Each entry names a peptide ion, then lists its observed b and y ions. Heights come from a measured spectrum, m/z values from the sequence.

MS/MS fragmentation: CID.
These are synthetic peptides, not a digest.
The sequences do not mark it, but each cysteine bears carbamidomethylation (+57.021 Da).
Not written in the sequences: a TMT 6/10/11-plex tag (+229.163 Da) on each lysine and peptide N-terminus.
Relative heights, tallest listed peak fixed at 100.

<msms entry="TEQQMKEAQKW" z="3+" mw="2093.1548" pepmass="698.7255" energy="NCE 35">
<Mz>331.218 460.260 562.355 588.319 602.842 624.379 667.363 690.414 702.881 716.378 753.929 761.451 766.911 817.958 847.418 882.479 890.493 945.540 1247.751 1333.719 1378.792 1404.756 1532.814</Mz>
<rel>8 20 21 20 47 13 100 25 5 14 15 38 30 49 7 38 24 9 3 2 1 1 1</rel>
<ann>"b1" "b2" "y2" "b3" "b6^2" "y6^2" "b7^2" "y3" "b8^2" "b4" "y8^2" "y4" "b9^2" "y9^2" "b5" "y10^2" "y5" "b10^2" "y6" "b7" "y7" "b8" "b9"</ann>
</msms>

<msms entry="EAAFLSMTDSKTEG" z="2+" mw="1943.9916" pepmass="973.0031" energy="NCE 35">
<Mz>359.213 430.250 483.751 501.287 648.355 649.329 663.387 722.863 750.419 758.382 761.440 793.900 820.442 848.472 865.446 870.966 935.487 966.494 979.512 1080.560 1097.535 1184.567 1195.587 1282.619 1297.651 1444.719 1515.756 1586.793</Mz>
<rel>15 26 1 43 57 13 7 2 100 2 45 2 37 33 16 22 72 2 4 10 25 68 68 5 34 25 13 14</rel>
<ann>"b1" "b2" "y7^2" "b3" "b4" "y10^2" "y4" "y11^2" "y5" "y12^2" "b5" "y13^2" "b11^2" "b6" "y6" "b12^2" "b13^2" "y7" "b7" "b8" "y8" "y9" "b9" "b10" "y10" "y11" "y12" "y13"</ann>
</msms>

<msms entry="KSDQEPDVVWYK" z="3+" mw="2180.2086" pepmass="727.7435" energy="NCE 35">
<Mz>395.247 459.276 523.798 539.339 568.321 572.324 587.428 629.838 632.842 674.460 679.372 728.906 789.487 821.946 824.487 903.477 917.546 923.555 1038.582 1046.588 1135.635 1258.668 1357.736 1392.736 1456.805</Mz>
<rel>42 6 37 25 3 4 1 100 2 1 51 7 5 8 15 3 2 14 1 8 12 1 1 5 2</rel>
<ann>"b3^2" "b4^2" "b5^2" "y2" "y7^2" "b6^2" "b1" "b7^2" "y8^2" "b2" "b8^2" "b9^2" "b3" "b10^2" "y4" "b11^2" "b4" "y5" "y6" "b5" "y7" "b7" "b8" "y9" "b9"</ann>
</msms>

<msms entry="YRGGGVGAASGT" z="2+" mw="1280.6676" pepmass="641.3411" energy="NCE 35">
<Mz>264.119 335.156 393.234 410.237 438.748 445.228 474.267 509.785 549.335 553.301 581.812 606.356 619.305 663.378 720.399 733.348 819.467 876.489 889.449 947.526 1018.563 1105.595 1162.617</Mz>
<rel>1 1 3 3 11 4 45 83 6 100 99 1 20 3 3 1 12 8 5 17 23 5 2</rel>
<ann>"y3" "y4" "b1" "b6^2" "b7^2" "y11^2" "b8^2" "b9^2" "b2" "b10^2" "b11^2" "b3" "y8" "b4" "b5" "y10" "b6" "b7" "y11" "b8" "b9" "b10" "b11"</ann>
</msms>

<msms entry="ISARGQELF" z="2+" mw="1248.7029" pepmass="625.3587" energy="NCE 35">
<Mz>279.170 329.216 343.254 357.727 421.756 430.286 486.277 501.323 542.819 593.293 657.424 714.446 749.394 820.431 842.505 907.463 971.547 1084.631</Mz>
<rel>3 6 10 4 9 6 100 6 85 5 5 2 2 4 1 28 5 2</rel>
<ann>"y2" "b4^2" "b1" "b5^2" "b6^2" "b2" "b7^2" "b3" "b8^2" "y5" "b4" "b5" "y6" "y7" "b6" "y8" "b7" "b8"</ann>
</msms>

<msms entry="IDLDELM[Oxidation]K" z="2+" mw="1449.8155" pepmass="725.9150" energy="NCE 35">
<Mz>343.254 376.276 458.281 523.311 554.792 571.365 636.395 686.392 765.438 815.435 880.465 928.519 993.549 1075.554 1108.576</Mz>
<rel>22 33 81 8 11 19 19 100 53 25 11 19 42 19 19</rel>
<ann>"b1" "y1" "b2" "y2" "y7^2" "b3" "y3" "b4" "y4" "b5" "y5" "b6" "y6" "b7" "y7"</ann>
</msms>